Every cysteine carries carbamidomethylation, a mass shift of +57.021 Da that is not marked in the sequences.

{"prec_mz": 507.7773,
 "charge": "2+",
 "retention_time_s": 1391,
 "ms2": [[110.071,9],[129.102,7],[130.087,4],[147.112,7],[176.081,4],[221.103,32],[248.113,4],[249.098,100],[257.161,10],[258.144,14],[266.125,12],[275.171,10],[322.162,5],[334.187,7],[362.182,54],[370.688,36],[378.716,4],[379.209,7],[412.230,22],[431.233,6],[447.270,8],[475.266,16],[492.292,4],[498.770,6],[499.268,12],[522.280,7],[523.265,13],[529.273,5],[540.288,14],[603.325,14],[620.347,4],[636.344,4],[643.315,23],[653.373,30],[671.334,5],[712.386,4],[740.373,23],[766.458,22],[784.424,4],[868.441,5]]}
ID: [-17.0265]-QHLLQHQK (0.99)
Molecular formula: C45H71N15O12; Theoretical neutral mass: 1013.5407 Da; Error: -0.6 ppm; Share of listed intensity explained: 78%; Bond coverage: 6 of 7; Protein: Zinc finger protein 212 (ZNF212, Q9UDV6); Protein's organism: Homo sapiens; Measured neutral mass: 1013.540 Da; Order not shown by the fragments: Q1-H2
Peak assignments:
* 110.07 = H immonium
* 129.10 = y1-H2O
* 130.09 = y1-NH3
* 147.11 = y1
* 221.10 = a2
* 249.10 = b2
* 257.16 = y2-H2O
* 258.14 = y2-NH3
* 266.13 = internal QH
* 275.17 = y2
* 334.19 = a3
* 362.18 = b3
* 379.21 = internal LQH
* 412.23 = y3
* 447.27 = a4
* 475.27 = b4
* 492.29 = internal HLLQ
* 498.77 = parent-H2O(2+)
* 499.27 = parent-NH3(2+)
* 522.28 = y4-H2O
* 523.27 = y4-NH3
* 540.29 = y4
* 603.33 = b5
* 636.34 = y5-NH3
* 653.37 = y5
* 766.46 = y6
* 868.44 = b7

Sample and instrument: In terms of species, the sample is from Homo sapiens. Cleavage enzyme: trypsin. Acquired with HCD fragmentation.